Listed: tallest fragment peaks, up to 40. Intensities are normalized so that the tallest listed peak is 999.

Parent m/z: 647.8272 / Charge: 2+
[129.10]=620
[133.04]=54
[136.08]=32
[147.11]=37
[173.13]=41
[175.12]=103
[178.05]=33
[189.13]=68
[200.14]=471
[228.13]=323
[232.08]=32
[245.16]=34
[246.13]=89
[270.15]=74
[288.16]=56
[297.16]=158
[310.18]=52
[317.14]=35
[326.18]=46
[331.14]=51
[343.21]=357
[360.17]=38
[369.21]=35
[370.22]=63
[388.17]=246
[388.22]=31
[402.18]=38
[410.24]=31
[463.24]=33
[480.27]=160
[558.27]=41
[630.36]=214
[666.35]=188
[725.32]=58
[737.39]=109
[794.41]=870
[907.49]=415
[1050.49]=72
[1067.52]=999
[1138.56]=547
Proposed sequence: [Carbamidomethyl]-VAC[Carbamidomethyl]IGAWHPAR (confidence 85%); alternatively something unlisted (confidence 15%)
Matched intensity: 84%
Cleavages seen: 9 of 10
Order taken from the database: P9-A10
Peak identities: 175.12 y1 | 343.21 y3 | 480.27 y4 | 666.35 y5 | 737.39 y6 | 794.41 y7 | 907.49 y8 | 1067.52 y9 | 1138.56 y10 | 228.13 b2 | 388.17 b3 | 558.27 b5 | 326.18 y3-NH3 | 463.24 y4-NH3 | 1050.49 y9-NH3 | 129.10 a1 | 200.14 a2 | 360.17 a3 | 232.08 int. AC[Carbamidomethyl] | 331.14 int. C[Carbamidomethyl]IG | 402.18 int. AC[Carbamidomethyl]IG | 133.04 imm C(cam)

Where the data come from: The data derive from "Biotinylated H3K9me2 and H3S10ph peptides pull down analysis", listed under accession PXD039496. The biological source of the sample is Mus musculus. The sample: strain: EGFP-SSC cell line; material: spermatogonial stem cell lysate; time: 48 h differentiation co-culture; extract: biotin-streptavidin peptide pull-down, on-bead digest. Enzyme used for proteolysis: trypsin. MS used: Orbitrap Fusion Lumos. Note that fragments of known charge are reported as if singly charged.